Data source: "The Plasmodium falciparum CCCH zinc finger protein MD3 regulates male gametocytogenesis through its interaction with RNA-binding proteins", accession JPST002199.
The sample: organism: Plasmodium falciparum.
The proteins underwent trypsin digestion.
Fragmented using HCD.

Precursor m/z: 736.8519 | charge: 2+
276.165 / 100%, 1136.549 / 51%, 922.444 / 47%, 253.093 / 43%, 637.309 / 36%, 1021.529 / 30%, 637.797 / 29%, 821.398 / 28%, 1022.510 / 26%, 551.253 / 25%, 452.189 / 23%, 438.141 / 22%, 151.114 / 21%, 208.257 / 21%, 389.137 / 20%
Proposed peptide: AQHDVTLTDTDTR [high, 99%]
Modified residues: none
Molecular formula: C59H97N19O25
Matched intensity: 73%
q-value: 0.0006
Precursor neutral mass: 1471.689 Da
Annotated peaks:
* 253.093 = internal-HD
* 276.165 = y2
* 452.189 = b4
* 551.253 = b5
* 637.309 = y11^2
* 821.398 = y7
* 922.444 = y8
* 1021.529 = y9
* 1136.549 = y10